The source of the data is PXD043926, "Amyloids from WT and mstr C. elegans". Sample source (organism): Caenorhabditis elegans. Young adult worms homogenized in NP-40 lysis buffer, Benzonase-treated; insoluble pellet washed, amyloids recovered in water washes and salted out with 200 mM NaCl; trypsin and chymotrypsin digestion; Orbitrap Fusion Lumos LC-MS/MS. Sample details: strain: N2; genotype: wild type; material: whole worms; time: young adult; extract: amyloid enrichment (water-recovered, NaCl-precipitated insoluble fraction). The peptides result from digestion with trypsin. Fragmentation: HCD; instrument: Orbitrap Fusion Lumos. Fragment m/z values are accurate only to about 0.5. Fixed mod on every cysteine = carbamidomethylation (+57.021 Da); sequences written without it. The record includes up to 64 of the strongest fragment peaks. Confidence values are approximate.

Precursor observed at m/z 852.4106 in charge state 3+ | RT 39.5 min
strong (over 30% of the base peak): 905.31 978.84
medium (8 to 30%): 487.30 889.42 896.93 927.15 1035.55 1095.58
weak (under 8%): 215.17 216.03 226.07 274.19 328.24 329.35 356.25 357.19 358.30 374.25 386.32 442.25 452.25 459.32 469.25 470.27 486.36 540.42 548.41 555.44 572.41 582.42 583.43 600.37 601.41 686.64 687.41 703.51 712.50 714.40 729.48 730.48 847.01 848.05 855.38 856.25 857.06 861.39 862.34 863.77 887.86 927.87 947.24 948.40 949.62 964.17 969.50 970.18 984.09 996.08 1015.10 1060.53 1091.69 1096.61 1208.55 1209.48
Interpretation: TGTNLLFPQCSQIFCTFHERV, probability 0.99
Modifications: only the fixed ones | Elemental formula: C113H171N31O33S2 | Monoisotopic mass: 2554.2097 Da | Mass error: +0.1 ppm | Backbone bonds with an ion: 11 of 20 | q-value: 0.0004 | Protein: DUF19 domain-containing protein (nspg-14, Q95Y29) | Location: 211-231 | Taxon: Caenorhabditis elegans | Order not fixed by the main ion series: T1-N4, P8-C10, S11-Q12, C15-T16, H18-E19, R20-V21
Explained peaks:
| m/z | ion |
|---|---|
| 274.19 | y2 |
| 356.25 | b4-H2O |
| 357.19 | b4-NH3 |
| 374.25 | b4 |
| 470.27 | b5-NH3 |
| 487.30 | b5 |
| 540.42 | y4 |
| 582.42 | b6-H2O |
| 600.37 | b6 |
| 687.41 | y5 |
| 712.50 | y11²⁺ |
| 729.48 | b7-H2O |
| 905.31 | y14²⁺ |
| 948.40 | y7 |
| 978.84 | y15²⁺ |
| 1091.69 | y17²⁺ |
| 1095.58 | y8 |
| 1096.61 | y8 13C |
| 1208.55 | y9 |
| 1209.48 | y9 13C |